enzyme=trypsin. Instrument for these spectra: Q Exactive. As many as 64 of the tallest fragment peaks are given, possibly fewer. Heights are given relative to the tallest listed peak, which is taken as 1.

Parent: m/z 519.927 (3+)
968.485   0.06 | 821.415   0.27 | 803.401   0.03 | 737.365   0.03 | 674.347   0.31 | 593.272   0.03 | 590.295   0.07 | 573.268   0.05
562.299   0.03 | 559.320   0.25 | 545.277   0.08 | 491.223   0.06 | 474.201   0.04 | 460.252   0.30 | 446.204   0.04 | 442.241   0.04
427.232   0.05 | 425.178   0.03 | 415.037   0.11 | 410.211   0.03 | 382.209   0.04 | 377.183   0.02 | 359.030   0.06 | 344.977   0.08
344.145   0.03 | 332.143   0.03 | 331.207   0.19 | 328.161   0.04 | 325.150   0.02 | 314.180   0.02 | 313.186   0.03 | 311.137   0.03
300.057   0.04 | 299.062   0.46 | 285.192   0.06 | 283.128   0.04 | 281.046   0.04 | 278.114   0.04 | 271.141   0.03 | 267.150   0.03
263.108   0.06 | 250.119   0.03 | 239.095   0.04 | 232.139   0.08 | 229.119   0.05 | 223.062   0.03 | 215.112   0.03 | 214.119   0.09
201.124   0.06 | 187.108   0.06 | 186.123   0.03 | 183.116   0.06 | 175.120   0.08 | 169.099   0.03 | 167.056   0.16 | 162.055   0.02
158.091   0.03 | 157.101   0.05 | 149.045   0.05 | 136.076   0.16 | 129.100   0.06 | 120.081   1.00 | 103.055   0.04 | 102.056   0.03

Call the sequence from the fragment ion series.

With m/z 519.927 and charge 3+, the precursor has a neutral mass of 1556.759 Da.

y series, C-terminal residue first, counted from water plus a proton (19.018):
y1 175.120: +156.102 = R
y2 232.139: +57.019 = G
y3 331.207: +99.068 = V
y4 460.252: +129.045 = E
y5 559.320: +99.068 = V
y6 674.347: +115.027 = D
y7 821.415: +147.068 = F
y8 968.485: +147.070 = F
Last y -> MH+ (whole peptide): 589.28 = a stretch that the mass alone does not identify

b ions, from the N-terminus, starting at a proton (1.007):
b(n) 214.119: +213.112 = tentatively G + R, or N + V, order unknown
b(n) 313.186: +99.067 = V
b(n) 427.232: +114.046 = N
b(n) 590.295: +163.063 = Y
b(n) 737.365: +147.070 = F

Partial sequence: {213.112}VNYFFDVEVGR.

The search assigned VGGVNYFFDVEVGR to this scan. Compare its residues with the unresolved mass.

The gap of 213.112 is VGG, calculated 213.111.
The whole peptide comes to 1556.762 Da, against 1556.759 measured.

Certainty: confident
Ion assignments:
  102.056 E immonium
  120.081 F immonium
  129.100 a2
  136.076 Y immonium
  158.091 y1-NH3
  175.120 y1
  186.123 a3
  201.124 internal VE-CO
  214.119 b3
  215.112 y2-NH3
  229.119 internal VE
  232.139 y2
  250.119 internal NY-CO
  271.141 internal GVN
  278.114 internal NY
  285.192 a4
  311.137 internal YF
  313.186 b4
  314.180 y3-NH3
  328.161 internal GGVN
  331.207 y3
  344.145 internal DVE
  377.183 internal VNY
  410.211 b5-NH3
  427.232 b5
  442.241 y4-H2O
  460.252 y4
  559.320 y5
  562.299 a6
  573.268 b6-NH3
  590.295 b6
  674.347 y6
  737.365 b7
  803.401 y7-H2O
  821.415 y7
  968.485 y8